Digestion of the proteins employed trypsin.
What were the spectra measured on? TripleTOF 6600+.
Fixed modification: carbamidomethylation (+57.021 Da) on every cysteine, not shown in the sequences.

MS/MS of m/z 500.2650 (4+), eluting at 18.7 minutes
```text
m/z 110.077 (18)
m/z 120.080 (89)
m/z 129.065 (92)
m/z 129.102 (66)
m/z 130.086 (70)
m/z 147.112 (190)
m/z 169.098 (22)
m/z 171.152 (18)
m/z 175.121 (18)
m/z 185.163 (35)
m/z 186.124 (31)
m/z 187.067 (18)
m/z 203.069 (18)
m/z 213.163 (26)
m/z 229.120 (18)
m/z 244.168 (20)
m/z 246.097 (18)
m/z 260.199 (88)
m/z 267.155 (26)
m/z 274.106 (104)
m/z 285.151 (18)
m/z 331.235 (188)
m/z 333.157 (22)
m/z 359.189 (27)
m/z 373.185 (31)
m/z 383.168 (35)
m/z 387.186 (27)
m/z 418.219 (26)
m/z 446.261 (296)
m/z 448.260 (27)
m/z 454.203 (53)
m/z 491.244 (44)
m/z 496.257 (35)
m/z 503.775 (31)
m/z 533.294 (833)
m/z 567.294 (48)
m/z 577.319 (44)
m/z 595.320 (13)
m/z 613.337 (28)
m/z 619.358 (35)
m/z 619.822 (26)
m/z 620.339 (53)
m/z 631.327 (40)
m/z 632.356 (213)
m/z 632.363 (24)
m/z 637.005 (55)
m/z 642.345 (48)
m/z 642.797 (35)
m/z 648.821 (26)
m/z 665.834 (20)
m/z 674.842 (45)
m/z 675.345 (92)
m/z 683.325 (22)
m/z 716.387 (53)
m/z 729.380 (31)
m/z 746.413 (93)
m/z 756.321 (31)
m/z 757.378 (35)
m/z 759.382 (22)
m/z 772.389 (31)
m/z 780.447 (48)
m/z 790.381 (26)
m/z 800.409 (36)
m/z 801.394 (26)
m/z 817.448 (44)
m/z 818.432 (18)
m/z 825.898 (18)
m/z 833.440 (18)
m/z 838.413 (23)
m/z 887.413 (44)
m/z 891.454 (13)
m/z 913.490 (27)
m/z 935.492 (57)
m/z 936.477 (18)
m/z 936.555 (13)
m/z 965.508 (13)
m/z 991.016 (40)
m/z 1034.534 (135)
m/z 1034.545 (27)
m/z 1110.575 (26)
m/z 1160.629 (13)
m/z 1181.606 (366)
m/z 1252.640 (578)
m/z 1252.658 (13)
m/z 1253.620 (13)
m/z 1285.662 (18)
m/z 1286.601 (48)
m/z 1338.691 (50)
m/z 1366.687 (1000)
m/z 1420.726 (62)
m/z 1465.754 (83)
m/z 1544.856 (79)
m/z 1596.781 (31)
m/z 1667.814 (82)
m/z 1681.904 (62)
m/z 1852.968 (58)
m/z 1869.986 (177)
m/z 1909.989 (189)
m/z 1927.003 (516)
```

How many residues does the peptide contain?
Number of residues: 19.

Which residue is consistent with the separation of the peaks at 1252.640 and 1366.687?
The two peaks differ by 114.047; this matches asparagine (N), residue mass 114.043.

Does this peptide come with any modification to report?
No, none to report.

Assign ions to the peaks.
147.11 y(1) +K, 260.20 y(2) +I, 331.24 y(3) +A, 446.26 y(4) +D, 533.29 y(5) +S, 267.16 y(5)(2+), 632.36 y(6) +V, 746.41 y(7) +N, 817.45 y(8) +A, 1160.63 y(11) +PVF, 716.39 y(13)(2+) +DR, 1544.86 y(14) +L, 1681.90 y(15) +H, 1869.99 y(17) +ST, 935.49 y(17)(2+), 1927.00 y(18) +G, 129.07 b(2) +AG, 454.20 b(5) +STH, 567.29 b(6) +L, 838.41 b(8) +DR, 1034.53 b(10) +PV, 1181.61 b(11) +F, 1252.64 b(12) +A, 418.22 b(12)(3+), 1366.69 b(13) +N, 1465.75 b(14) +V, 1667.81 b(16) +SD, 129.10 y(1)-H2O, 130.09 y(1)-NH3, 729.38 y(7)-NH3, 800.41 y(8)-NH3, 1852.97 y(17)-NH3, 1909.99 y(18)-NH3, 674.84 b(13)-H2O(2+), 675.35 b(13)-NH3(2+), 825.90 b(16)-NH3(2+), 1338.69 a(13), 229.12 internal LD, 274.11 internal SDA, 333.16 internal FAN, 383.17 internal GSTH, 387.19 internal SDAI, 120.08 imm(F)

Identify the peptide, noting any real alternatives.
AGSTHLDRPVFANVSDAIK
Reliability: 99%
Runners-up: n/a

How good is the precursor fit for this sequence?
Referenced to the computed m/z of 500.2655, the error is -1.1 ppm.

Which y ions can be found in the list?
y1, y2, y3, y4, y5, y6, y7, y8, y11, y13, y14, y15, y17 and y18.

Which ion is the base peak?
At m/z 1366.687: b(13), corresponding to the first 13 residues (AGSTHLDRPVFAN), charge 1+.

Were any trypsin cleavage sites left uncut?
No.